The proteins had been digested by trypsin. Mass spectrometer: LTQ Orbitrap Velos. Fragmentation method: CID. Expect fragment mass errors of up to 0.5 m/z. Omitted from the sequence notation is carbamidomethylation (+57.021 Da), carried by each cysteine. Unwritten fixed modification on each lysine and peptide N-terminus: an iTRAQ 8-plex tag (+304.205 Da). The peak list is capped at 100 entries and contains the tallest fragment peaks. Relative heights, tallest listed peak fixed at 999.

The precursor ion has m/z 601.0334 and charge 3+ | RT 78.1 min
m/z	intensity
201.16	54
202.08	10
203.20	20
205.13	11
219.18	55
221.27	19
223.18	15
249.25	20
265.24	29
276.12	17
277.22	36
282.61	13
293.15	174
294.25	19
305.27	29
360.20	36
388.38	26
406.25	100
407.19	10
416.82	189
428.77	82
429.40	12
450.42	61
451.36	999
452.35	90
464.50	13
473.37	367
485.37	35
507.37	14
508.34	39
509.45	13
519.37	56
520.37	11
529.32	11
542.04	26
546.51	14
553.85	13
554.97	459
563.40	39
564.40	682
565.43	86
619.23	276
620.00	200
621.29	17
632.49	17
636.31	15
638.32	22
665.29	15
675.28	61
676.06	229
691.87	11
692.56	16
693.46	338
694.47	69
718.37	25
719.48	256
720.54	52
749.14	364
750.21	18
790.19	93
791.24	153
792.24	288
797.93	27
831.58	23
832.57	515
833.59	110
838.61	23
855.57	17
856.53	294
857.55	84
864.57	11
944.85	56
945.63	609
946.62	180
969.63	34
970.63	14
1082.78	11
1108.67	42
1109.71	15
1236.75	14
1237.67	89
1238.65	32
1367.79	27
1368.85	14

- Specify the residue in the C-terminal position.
  Lysine [K].

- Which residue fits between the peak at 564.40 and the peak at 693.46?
  That is a gap of 129.06, so it matches glutamate (E) (residue mass 129.04).

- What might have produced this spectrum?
  SDLVLLYELK
Chance of being right: 0.99

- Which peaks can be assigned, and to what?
  y1 at 451.36 | y2 at 564.40 | y3 at 693.46 | y4 at 856.53 | y4 2+ at 428.77 | y5 at 969.63 | y5 2+ at 485.37 | y6 2+ at 542.04 | b4 at 719.48 | b4 2+ at 360.20 | b5 at 832.57 | b5 2+ at 416.82 | b6 at 945.63 | b6 2+ at 473.37 | b7 at 1108.67 | b7 2+ at 554.97 | b8 at 1237.67 | b8 2+ at 619.23 | b9 2+ at 676.06 | y4-H2O at 838.61 | y1 isotope at 452.35 | y2 isotope at 565.43 | y3 isotope at 694.47 | b4 isotope at 720.54 | b5 isotope at 833.59 | y4 isotope at 857.55 | b6 isotope at 946.62 | y5 isotope at 970.63 | b7 isotope at 1109.71 | b8 isotope at 1238.65

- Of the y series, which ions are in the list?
  y1, y2, y3, y4, y5 and y6.